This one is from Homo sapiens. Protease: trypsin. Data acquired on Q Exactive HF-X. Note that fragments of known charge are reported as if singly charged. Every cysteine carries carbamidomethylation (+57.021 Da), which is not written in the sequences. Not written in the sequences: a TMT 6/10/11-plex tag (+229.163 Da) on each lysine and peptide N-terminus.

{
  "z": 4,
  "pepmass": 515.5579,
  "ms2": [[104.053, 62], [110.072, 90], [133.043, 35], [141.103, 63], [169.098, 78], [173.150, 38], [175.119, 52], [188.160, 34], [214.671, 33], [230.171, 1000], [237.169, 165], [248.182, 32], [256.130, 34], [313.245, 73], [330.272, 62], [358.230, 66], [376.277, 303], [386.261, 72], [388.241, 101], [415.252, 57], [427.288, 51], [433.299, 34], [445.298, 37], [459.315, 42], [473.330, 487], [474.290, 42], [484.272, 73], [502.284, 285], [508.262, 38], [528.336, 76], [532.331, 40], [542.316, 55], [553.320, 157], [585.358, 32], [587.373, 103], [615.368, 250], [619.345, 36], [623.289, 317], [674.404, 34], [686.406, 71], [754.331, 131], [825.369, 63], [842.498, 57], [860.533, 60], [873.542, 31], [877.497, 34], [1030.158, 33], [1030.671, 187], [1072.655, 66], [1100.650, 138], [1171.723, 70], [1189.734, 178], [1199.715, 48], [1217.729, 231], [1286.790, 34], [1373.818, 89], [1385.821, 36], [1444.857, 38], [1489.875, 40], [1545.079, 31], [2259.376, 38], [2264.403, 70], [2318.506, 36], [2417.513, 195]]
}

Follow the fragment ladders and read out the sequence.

Neutral precursor mass: 2058.202 Da, from m/z 515.5579 at charge 4+.

Beginning at water plus a proton (19.018), read the y ions from the C-terminus:
y1 376.277: +357.259 = K(+229.16)
y2 473.330: +97.053 = P
y3 587.373: +114.043 = N
y4 674.404: +87.031 = S
y6 842.498: +168.094 = tentatively A + P, order unknown
y8 1286.790: +444.292 = tentatively K(+229.16) + S, order unknown
y9 1373.818: +87.028 = S
y10 1444.857: +71.039 = A
Step from the final y ion to the whole peptide (MH+): 614.35 = unidentified residues

Stepping through the b ions from the N-terminus, beginning from a proton (1.007):
b1 358.230: +357.223 = Q with the terminal +229.16
b2 415.252: +57.022 = G
b3 502.284: +87.032 = S
b4 615.368: +113.084 = L/I
b5 686.406: +71.038 = A
b? 1217.729: +531.323 = unidentified residues
b? 1385.821: +168.092 = tentatively A + P, order unknown

Together the steps give QGSLAS[444.292][168.092]SNPK, with each open stretch written as its mass. L is written for L/I.

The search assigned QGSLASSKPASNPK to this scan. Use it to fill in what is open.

Gap 444.292 -> SK[TMT6plex] (444.290)
Gap 168.092 -> PA (168.090)
The peptide's calculated mass is 2058.204 Da.

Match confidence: near certain, 99%
Annotation:
* 376.277 = y1
* 473.330 = y2
* 237.169 = y2²⁺
* 587.373 = y3
* 674.404 = y4
* 842.498 = y6
* 1286.790 = y8
* 1373.818 = y9
* 1444.857 = y10
* 358.230 = b1
* 415.252 = b2
* 502.284 = b3
* 615.368 = b4
* 686.406 = b5
* 1217.729 = b8
* 1385.821 = b10
* 484.272 = b3-H2O
* 1199.715 = b8-H2O
* 474.290 = a3
* 1189.734 = a8
* 256.130 = internal PAS
* 532.331 = internal SSK
* 230.171 = whole tag